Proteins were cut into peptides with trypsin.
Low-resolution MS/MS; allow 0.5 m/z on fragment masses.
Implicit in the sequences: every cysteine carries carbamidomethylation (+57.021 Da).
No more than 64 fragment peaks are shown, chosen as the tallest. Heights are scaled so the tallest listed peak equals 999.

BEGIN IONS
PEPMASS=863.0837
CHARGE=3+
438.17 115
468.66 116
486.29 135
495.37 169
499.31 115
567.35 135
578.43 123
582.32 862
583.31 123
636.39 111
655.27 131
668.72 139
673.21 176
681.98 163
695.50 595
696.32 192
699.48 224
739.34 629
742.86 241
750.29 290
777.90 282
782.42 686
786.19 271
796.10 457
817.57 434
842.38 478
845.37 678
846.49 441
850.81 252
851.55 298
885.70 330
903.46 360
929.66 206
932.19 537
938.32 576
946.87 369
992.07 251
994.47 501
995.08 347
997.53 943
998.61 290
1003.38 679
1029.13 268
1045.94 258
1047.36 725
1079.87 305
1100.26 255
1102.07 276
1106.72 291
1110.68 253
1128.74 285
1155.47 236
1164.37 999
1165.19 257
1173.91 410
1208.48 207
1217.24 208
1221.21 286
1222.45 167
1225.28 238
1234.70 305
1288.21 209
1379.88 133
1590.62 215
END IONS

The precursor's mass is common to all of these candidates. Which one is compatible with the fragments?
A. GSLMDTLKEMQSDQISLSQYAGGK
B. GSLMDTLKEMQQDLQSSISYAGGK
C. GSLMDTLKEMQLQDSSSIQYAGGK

B, GSLMDTLKEMQQDLQSSISYAGGK. Count of matched b and y ions: 13 for A, 26 for B and 16 for C.

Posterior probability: 99%
Annotated peaks: b5-H2O+ at 486.29, y5+ at 495.37, y10++ at 499.31, y6+ at 582.32, y6+ iso1 at 583.31, b12++ at 681.98, y7+ at 695.50, y7+ iso1 at 696.32, b13++ at 739.34, y8+ at 782.42, b14++ at 796.10, b16++ at 903.46, b17++ at 946.87, y18++ at 992.07, y10+ at 997.53, y10+ iso1 at 998.61, b18++ at 1003.38, b19++ at 1047.36, y20++ at 1100.26, y11+ at 1110.68, b20++ at 1128.74, b21++ at 1164.37, b23++ at 1221.21, b11+ at 1234.70